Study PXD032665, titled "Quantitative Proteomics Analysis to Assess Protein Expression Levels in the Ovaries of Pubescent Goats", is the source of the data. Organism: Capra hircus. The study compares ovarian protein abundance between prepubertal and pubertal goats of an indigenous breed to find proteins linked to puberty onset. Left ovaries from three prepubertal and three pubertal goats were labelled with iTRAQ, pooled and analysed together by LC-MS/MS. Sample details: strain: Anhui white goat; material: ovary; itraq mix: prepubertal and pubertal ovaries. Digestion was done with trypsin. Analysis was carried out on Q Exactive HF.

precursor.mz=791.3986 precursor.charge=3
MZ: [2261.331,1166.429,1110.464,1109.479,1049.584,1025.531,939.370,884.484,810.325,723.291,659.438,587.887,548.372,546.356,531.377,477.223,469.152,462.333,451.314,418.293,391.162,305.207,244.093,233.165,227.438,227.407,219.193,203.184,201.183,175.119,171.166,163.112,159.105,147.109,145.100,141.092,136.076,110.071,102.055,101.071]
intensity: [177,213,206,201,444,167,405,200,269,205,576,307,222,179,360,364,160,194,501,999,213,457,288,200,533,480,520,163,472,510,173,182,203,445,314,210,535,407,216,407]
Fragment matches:
y1 +R 175.119
y3 +QC(pam) 477.223
y5 +MD 723.291
y6 +S 810.325
y7 +E 939.370
y9 +GI 1109.479
b1 +(itraq8)-L 418.293
b2 +L 531.377
b3 +Q 659.438
b6 +FQD 1049.584
int FQD 391.162
Q immonium 101.071
E immonium 102.055
Top hit: (itraq8)-LLQFQDLTGIESMDQC(pam)R - 0.75 or other - 0.25